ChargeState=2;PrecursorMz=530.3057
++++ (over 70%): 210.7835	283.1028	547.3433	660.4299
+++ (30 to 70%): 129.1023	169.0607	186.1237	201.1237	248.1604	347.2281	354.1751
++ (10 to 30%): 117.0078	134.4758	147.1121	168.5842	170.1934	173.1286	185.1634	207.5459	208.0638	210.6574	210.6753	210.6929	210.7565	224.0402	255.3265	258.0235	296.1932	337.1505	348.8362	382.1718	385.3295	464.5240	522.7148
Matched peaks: 283.1028 [b3-H2O], 660.4299 [y6], 547.3433 [y5], 169.0607 [b2-H2O], 248.1604 [y2], 201.1237 [int(LS)], 129.1023 [y1-H2O], 347.2281 [y3], 147.1121 [y1], 173.1286 [int(LS-CO)], 382.1718 [b4-H2O]
Assignment: EGNVLSLVTK (0.99)
Mods: none | Formula: C46H82N12O16 | Theoretical neutral mass: 1058.5972 Da | Bonds covered: 5 of 9 | Organism: Bacillus subtilis | Measured neutral mass: 1058.597 Da | Order not fixed by the main ion series: E1-V4, S6-L7

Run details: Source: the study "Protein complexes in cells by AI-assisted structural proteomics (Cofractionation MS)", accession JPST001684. In terms of species, the sample is from Bacillus subtilis subsp. subtilis str. 168. Sample details: strain: 168. Proteins were proteolysed with trypsin. Acquired on Q Exactive.